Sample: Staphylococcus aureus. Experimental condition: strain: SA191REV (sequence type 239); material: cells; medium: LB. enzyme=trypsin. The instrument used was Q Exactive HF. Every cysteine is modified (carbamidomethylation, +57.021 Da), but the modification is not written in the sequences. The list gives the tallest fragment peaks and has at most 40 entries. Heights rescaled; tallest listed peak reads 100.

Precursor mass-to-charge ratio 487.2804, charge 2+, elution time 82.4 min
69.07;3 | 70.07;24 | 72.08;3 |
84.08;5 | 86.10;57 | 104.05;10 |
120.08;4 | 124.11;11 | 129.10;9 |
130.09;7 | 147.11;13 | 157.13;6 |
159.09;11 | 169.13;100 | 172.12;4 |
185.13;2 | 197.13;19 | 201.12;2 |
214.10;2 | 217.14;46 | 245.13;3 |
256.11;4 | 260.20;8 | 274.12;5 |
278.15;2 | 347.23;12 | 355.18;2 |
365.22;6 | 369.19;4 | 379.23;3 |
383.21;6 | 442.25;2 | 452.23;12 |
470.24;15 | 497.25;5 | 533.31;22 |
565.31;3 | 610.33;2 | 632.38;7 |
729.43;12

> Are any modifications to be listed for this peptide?
No, nothing to report.

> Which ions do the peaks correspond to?
147.11 y1 +K; 260.20 y2 +I; 347.23 y3 +S; 533.31 y4 +W; 632.38 y5 +V; 729.43 y6 +P; 365.22 y6++; 245.13 b2 +IM; 129.10 y1-H2O; 130.09 y1-NH3; 217.14 a2; 169.13 internal-PV-CO; 197.13 internal-PV; 201.12 internal-SI; 256.11 internal-WS-H2O; 274.12 internal-WS; 383.21 internal-PVW; 470.24 internal-PVWS; 70.07 imm P; 72.08 imm V; 84.08 imm K-NH3; 86.10 imm L/I; 104.05 imm M; 159.09 imm W

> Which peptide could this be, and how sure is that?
{"IMPVWSIK": "99%"}

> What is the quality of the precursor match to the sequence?
A theoretical m/z of 487.2806 puts the error at -0.4 ppm.

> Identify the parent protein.
DUF2750 domain-containing protein (ACR79_10865, W8U450), residues 154 to 161; it is shared, with other genes numbering 2.

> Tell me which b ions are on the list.
b2.